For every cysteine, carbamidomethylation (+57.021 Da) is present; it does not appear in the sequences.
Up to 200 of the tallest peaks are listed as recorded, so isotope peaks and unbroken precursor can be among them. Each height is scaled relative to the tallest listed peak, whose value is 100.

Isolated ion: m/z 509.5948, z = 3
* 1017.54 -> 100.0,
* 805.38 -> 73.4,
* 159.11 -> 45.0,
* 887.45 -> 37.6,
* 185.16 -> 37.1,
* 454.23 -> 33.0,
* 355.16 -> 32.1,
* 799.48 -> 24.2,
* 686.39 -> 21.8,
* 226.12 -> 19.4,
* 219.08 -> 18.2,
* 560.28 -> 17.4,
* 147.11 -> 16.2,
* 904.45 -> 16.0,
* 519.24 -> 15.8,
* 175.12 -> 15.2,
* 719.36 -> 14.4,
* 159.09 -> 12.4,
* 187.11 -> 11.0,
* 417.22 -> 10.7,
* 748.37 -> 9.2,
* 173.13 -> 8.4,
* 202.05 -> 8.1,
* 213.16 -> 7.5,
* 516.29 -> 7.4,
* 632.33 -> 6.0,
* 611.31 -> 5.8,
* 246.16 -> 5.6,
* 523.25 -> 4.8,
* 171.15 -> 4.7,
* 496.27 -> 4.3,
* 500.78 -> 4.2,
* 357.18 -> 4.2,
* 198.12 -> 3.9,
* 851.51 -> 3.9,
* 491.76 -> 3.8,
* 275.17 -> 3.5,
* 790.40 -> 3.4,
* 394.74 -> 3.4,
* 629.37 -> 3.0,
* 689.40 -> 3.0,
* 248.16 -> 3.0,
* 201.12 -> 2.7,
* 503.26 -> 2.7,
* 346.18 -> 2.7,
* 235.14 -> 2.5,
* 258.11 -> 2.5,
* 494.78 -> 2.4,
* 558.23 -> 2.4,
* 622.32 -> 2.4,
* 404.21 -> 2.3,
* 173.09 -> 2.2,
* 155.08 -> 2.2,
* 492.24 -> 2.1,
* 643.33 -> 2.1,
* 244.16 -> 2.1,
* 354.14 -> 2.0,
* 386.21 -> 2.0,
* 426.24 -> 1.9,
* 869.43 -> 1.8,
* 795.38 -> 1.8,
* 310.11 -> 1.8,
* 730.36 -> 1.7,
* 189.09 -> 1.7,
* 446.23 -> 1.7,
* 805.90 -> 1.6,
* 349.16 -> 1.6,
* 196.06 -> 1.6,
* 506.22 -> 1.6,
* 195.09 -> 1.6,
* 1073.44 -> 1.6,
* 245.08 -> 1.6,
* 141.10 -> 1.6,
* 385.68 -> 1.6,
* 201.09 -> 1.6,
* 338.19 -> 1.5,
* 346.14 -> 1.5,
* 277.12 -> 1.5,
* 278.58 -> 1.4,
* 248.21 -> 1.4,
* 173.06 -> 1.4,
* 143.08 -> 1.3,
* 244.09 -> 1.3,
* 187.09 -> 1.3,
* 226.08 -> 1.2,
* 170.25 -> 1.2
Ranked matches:
  SVPQEVPASLDEQK - 0.99
Formula: C65H107N17O25; Matched intensity: 30%; Cleavages seen: 10 of 13; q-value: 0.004; Protein match: Nuclear anchorage protein 1 (anc-1, Q9N4M4); Species: Caenorhabditis elegans; Residues whose order the peaks leave open: S1-V2, Q4-V6
Identified fragments: 159.11 a2, 887.45 y8, 454.23 internal VPQE, 355.16 internal PQE, 147.11 y1, 519.24 y4, 719.36 y6, 187.11 b2, 632.33 y5, 523.25 b5-H2O, 275.17 y2, 790.40 y7, 622.32 y11++, 404.21 y3, 386.21 y3-H2O, 869.43 y8-H2O

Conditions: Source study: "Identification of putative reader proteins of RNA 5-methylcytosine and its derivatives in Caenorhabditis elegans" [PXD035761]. Sample origin: Caenorhabditis elegans. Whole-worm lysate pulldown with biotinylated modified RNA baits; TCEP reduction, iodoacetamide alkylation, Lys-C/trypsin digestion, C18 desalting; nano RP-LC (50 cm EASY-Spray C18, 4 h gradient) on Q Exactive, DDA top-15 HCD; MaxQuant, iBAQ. Conditions of this sample: material: whole worm lysate, RNA bait pulldown; time: gravid adult; medium: NGM plates with E. coli HB101. The protease used was trypsin. MS used: Q Exactive. Charge deconvolution was applied to those fragments whose charge was readable.